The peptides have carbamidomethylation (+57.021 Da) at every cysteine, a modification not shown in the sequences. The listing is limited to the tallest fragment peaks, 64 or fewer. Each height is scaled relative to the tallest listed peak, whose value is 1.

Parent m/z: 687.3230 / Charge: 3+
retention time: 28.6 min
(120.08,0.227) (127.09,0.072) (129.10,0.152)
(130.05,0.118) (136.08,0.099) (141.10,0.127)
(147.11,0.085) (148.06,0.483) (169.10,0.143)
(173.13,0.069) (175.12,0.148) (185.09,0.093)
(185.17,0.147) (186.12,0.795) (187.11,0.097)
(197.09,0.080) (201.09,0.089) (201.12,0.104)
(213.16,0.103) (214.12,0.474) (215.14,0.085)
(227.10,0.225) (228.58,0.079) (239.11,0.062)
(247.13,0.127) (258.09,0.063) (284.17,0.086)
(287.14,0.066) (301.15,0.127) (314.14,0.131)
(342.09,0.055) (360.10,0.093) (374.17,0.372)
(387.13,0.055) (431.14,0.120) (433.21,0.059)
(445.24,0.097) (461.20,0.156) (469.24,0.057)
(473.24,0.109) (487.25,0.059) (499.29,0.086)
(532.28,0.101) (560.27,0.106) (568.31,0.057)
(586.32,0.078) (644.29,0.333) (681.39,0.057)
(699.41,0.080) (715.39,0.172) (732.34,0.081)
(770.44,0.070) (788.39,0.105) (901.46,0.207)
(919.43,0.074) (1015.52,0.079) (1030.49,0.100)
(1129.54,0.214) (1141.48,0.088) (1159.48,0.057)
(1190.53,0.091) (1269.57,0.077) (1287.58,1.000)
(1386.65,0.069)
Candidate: NVSPEFVPCEGEGGFGLHK - 0.99
Chemical formula: C91H134N24O29S
Theoretical neutral mass: 2058.9469 Da
Intensity explained: 59%
Bond coverage: 10 of 18
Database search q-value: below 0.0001
Taxon: Homo sapiens
Neutral mass: 2058.947 Da
Order taken from the database: N1-V2, P4-F6, G11-E12, G13-L17
Interpreted peaks: Imm-F = 120.08, y(1)-H2O = 129.10, y(1) = 147.11, internal-VS-H2O = 169.10, internal-SP = 185.09, a(2) = 186.12, internal-VS = 187.11, b(2)-NH3 = 197.09, b(2) = 214.12, internal-PE = 227.10, internal-PC = 258.09, y(2) = 284.17, b(3) = 301.15, internal-SPE = 314.14, internal-PEF = 374.17, internal-PCE = 387.13, internal-SPEF = 461.20, internal-PEFV = 473.24, y(12)++ = 644.29, y(7) = 715.39, y(9) = 901.46, y(10) = 1030.49, y(11) = 1190.53, y(12)-H2O = 1269.57, y(12) = 1287.58, y(13) = 1386.65

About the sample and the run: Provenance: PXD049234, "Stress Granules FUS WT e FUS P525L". The biological material was derived from Homo sapiens. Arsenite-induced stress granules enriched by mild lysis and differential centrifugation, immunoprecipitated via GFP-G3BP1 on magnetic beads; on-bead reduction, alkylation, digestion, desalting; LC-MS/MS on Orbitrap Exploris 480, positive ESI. Conditions of this sample: material: stress granule immunoprecipitate; genotype: FUS wild type; treatment: anti-GFP pull-down (GFP-G3BP1); stress: sodium arsenite 0.5 mM. The digestion used trypsin. Instrument used: Orbitrap Exploris 480. Fragmentation used: HCD.